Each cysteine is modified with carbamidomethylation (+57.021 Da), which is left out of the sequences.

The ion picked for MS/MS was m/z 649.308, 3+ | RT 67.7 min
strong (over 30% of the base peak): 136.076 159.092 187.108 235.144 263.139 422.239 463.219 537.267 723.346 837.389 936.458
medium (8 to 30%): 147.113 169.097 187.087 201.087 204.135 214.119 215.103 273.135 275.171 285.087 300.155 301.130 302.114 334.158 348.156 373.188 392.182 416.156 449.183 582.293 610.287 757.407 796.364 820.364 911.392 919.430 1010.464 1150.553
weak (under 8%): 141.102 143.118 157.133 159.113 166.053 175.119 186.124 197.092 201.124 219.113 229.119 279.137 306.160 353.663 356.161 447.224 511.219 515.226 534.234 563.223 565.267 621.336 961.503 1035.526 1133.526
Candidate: YVEAFWN(deam)VVNWDFAGK, probability 0.99
Formula: C95H124N20O25
Calculated mass: 1944.9046 Da
Species: Cupriavidus necator
Peak annotations: 136.076 immonium Y, 147.113 y1, 159.092 immonium W, 186.124 y2-H2O, 187.108 y2-NH3, 201.087 internal EA, 201.124 internal VE-CO, 204.135 y2, 214.119 internal VN, 215.103 internal N(deam)V, 219.113 internal AF, 229.119 internal VE, 235.144 a2, 263.139 b2, 273.135 internal NW-CO, 275.171 y3, 300.155 internal VEA, 301.130 internal NW, 302.114 internal WN(deam), 306.160 internal FW-CO, 334.158 internal FW, 348.156 internal EAF, 353.663 y6-NH3^2, 392.182 b3, 416.156 internal NWD, 422.239 y4, 447.224 internal VEAF, 449.183 internal FWN(deam), 463.219 b4, 515.226 internal VNWD, 534.234 internal EAFW, 537.267 y5, 563.223 internal NWDF, 582.293 a5, 610.287 b5, 723.346 y6, 796.364 b6, 820.364 y7-NH3, 837.389 y7, 911.392 b7, 919.430 y8-NH3, 936.458 y8, 1010.464 b8, 1035.526 y9, 1133.526 y10-NH3, 1150.553 y10

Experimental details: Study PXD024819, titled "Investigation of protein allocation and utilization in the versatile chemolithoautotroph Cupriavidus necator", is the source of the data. Sample: Cupriavidus necator H16. The study asks how the chemolithoautotroph Cupriavidus necator H16 allocates its proteome across growth conditions. Cells were grown in chemostats limited by fructose, formate, succinate or ammonium, with the dilution (growth) rate raised stepwise from 0.05 to 0.25 per hour. Steady-state proteomes were quantified label-free and used to constrain a resource balance analysis model. Sample conditions: strain: H16 (DSM 428); genome: GCA_000009285.2; material: whole cells; setting: chemostat steady state; medium: minimal medium, ammonium limitation (fructose carbon source); dilution rate: 0.25 per hour. The proteins had been digested by trypsin. Recorded with HCD fragmentation (instrument: Q Exactive HF).